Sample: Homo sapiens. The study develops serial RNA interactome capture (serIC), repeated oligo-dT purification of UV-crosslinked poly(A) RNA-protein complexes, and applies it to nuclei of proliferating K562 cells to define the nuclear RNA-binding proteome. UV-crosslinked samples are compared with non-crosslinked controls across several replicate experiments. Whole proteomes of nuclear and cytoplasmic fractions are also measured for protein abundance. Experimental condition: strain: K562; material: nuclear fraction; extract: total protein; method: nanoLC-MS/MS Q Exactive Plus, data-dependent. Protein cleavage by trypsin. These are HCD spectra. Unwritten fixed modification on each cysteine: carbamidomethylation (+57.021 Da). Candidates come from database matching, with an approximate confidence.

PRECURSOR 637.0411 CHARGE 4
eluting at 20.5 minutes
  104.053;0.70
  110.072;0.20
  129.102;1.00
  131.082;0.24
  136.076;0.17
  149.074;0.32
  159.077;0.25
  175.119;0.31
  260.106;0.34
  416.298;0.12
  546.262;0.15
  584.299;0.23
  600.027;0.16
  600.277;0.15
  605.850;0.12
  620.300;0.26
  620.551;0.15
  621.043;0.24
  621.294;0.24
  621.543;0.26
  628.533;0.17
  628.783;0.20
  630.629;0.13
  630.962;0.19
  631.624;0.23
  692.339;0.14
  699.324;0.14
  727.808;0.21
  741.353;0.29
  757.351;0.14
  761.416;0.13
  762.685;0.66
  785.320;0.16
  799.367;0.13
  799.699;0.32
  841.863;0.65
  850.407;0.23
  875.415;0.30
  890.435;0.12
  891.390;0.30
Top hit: MQCEVKDEKDDMKM[Oxidation]ETDIKR (prob. 0.50) / MQCEVKDEKDDM[Oxidation]KMETDIKR (prob. 0.40)
The peaks do not settle the modification site.
Protein: Protein LLP homolog (LLPH, Q9BRT6)
Taxon: Homo sapiens
Neutral mass: 2544.135 Da
What each peak is under the best match:
  104.053;0.70 (imm(M))
  110.072;0.20 (?)
  129.102;1.00 (?)
  131.082;0.24 (?)
  136.076;0.17 (?)
  149.074;0.32 (?)
  159.077;0.25 (?)
  175.119;0.31 (y1)
  260.106;0.34 (b2)
  416.298;0.12 (y3)
  546.262;0.15 (?)
  584.299;0.23 (y9(2+))
  600.027;0.16 (?)
  600.277;0.15 (?)
  605.850;0.12 (?)
  620.300;0.26 (?)
  620.551;0.15 (?)
  621.043;0.24 (precursor-64(4+))
  621.294;0.24 (precursor-64(4+) iso1)
  621.543;0.26 (precursor-64(4+) iso2)
  628.533;0.17 (?)
  628.783;0.20 (?)
  630.629;0.13 (?)
  630.962;0.19 (?)
  631.624;0.23 (?)
  692.339;0.14 (?)
  699.324;0.14 (y11(2+))
  727.808;0.21 (?)
  741.353;0.29 (?)
  757.351;0.14 (?)
  761.416;0.13 (y6)
  762.685;0.66 (y18(3+))
  785.320;0.16 (?)
  799.367;0.13 (?)
  799.699;0.32 (?)
  841.863;0.65 (?)
  850.407;0.23 (?)
  875.415;0.30 (?)
  890.435;0.12 (y7-18)
  891.390;0.30 (?)